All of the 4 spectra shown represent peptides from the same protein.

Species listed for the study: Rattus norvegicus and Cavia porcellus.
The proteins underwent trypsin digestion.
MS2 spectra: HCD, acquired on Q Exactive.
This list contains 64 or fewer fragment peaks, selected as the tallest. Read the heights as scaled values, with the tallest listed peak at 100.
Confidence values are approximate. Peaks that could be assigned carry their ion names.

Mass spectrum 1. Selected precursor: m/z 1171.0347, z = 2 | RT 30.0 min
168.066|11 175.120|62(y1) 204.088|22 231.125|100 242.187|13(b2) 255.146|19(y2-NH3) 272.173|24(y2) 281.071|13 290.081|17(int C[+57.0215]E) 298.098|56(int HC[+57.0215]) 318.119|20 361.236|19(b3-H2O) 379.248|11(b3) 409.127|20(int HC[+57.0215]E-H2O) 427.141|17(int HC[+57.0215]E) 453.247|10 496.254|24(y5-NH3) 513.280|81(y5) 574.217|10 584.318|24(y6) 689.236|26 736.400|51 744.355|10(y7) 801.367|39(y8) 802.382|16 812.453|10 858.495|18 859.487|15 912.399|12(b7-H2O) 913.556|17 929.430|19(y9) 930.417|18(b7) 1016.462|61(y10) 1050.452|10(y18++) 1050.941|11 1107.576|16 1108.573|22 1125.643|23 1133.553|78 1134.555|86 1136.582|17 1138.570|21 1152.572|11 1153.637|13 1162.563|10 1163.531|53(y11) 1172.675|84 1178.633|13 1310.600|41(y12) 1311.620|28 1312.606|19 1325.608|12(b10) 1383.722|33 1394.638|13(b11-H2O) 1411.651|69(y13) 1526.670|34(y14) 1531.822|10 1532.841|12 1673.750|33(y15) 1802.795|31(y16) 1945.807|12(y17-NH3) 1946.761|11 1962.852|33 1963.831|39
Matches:
1. IKHC[+57.0215]EFDTFFSQGC[+57.0215]APGSPR [almost certain, 99%]

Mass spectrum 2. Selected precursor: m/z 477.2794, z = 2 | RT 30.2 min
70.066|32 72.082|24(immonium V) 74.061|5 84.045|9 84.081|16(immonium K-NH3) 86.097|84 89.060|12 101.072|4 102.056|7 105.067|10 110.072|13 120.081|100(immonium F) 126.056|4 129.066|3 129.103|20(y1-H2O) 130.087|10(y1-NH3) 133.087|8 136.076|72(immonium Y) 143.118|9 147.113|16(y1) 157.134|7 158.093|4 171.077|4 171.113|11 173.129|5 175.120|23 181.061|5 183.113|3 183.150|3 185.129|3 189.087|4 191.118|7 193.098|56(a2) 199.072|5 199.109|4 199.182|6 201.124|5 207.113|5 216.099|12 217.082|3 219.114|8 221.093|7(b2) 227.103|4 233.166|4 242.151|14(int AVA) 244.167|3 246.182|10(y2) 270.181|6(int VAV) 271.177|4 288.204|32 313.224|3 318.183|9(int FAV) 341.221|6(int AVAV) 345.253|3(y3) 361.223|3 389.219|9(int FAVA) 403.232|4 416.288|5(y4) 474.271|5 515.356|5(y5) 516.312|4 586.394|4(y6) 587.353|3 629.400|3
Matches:
1. GYFAVAVVK [almost certain, 99%]

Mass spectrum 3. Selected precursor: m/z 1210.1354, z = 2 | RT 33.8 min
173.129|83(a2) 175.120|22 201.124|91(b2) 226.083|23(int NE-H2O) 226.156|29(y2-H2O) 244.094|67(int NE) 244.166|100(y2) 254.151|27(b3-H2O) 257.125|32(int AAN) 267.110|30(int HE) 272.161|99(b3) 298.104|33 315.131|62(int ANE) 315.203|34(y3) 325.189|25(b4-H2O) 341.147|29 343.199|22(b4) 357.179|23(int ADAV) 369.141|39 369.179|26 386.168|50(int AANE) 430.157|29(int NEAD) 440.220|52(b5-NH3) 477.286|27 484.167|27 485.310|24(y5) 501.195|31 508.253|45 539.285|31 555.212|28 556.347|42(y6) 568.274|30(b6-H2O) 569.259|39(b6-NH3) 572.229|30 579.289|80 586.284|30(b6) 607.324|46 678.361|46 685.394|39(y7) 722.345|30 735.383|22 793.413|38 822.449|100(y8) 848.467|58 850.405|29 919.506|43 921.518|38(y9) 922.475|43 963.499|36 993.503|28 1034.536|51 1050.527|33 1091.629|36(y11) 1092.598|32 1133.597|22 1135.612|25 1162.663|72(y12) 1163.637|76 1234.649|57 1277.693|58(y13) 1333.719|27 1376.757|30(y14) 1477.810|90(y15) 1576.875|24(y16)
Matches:
1. SIAANEADAVTVDAGLVHEAGLAPK [almost certain, 99%]

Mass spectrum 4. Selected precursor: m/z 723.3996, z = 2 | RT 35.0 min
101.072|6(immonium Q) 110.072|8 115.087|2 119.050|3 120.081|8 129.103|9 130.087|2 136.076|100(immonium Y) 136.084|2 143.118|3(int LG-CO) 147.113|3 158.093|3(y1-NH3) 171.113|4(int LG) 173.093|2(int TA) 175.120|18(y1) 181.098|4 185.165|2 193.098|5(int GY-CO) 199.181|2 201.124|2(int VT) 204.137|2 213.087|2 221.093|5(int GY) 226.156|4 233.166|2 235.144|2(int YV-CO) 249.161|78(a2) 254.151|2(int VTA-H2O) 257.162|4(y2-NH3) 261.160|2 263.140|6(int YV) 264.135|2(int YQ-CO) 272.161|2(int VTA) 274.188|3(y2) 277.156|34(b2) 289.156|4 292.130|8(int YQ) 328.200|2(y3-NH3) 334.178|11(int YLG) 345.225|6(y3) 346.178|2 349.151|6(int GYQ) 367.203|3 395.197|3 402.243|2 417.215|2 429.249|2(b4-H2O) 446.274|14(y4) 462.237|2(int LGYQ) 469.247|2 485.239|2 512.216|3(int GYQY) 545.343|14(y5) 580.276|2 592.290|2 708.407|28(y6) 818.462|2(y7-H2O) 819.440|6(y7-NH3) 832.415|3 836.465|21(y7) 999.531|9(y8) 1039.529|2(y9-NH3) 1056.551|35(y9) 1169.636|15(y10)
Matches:
1. LYLGYQYVTAVR [almost certain, 99%]

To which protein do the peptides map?
Transferrin-like domain-containing protein (Tf, H0UWJ0, Cavia porcellus).

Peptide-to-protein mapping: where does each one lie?
SIAANEADAVTVDAGLVHEAGLAPK (70-94), LYLGYQYVTAVR (332-343), GYFAVAVVK (444-452), IKHCEFDTFFSQGCAPGSPR (490-509).

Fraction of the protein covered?
Covered: 66 of 696 residues = 9%.